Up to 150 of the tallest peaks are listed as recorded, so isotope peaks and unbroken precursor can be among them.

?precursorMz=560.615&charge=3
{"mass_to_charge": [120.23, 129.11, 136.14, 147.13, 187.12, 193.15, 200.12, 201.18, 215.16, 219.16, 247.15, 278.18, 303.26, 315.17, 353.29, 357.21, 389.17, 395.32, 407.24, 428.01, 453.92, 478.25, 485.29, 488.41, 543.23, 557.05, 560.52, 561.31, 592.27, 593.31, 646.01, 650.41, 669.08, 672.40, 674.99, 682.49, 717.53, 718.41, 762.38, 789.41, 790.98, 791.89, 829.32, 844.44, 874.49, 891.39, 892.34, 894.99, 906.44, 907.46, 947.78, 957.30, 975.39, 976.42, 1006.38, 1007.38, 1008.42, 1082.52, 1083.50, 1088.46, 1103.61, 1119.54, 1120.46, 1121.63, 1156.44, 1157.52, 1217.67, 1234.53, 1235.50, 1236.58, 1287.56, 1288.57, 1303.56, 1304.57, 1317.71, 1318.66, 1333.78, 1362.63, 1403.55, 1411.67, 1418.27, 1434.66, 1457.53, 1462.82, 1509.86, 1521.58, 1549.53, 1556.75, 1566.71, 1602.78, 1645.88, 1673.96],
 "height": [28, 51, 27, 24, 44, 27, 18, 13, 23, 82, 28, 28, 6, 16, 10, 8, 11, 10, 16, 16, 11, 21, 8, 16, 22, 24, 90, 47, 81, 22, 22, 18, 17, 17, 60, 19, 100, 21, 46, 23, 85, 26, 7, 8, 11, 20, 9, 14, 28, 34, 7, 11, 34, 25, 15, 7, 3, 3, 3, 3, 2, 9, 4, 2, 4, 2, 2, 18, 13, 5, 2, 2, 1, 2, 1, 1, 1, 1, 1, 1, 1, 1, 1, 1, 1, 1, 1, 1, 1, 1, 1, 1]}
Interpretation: VFAKDLDEGINAEMK
Reliability: firm, 99%
Runners-up: none in contention
Chemical formula: C73H118N18O25S | Share of listed intensity explained: 54% | Backbone bonds with an ion: 14 of 14 | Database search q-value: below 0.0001 | Species: Mus musculus | Precursor neutral mass: 1678.823 Da
Annotation:
  717.53 y13++
  790.98 y14++
  219.16 a2
  592.27 y5
  129.11 y1-H2O
  762.38 y7
  975.39 b9
  247.15 b2
  278.18 y2
  120.23 immonium F
  976.42 b9 isotope
  147.13 y1
  789.41 b7
  593.31 y5 isotope
  543.23 b5-H2O
  478.25 y4
  891.39 y8
  1234.53 y11
  407.24 y3
  488.41 b9++
  1006.38 y9
  1235.50 y11 isotope
  389.17 y3-H2O
  353.29 y6++
  395.32 b7++
  892.34 y8 isotope
  1119.54 y10
  1007.38 y9 isotope
  1120.46 y10 isotope
  1088.46 b10
  1217.67 y11-NH3
  1362.63 y12

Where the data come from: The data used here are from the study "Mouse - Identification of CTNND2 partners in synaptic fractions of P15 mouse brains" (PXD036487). The sample under study is from Mus musculus. Experimental condition: strain: Swiss; material: brain synaptic membrane fraction; time: postnatal day 15. For digestion, trypsin was used. Run on Orbitrap Fusion, fragmented with HCD. Fragment m/z values are accurate only to about 0.5.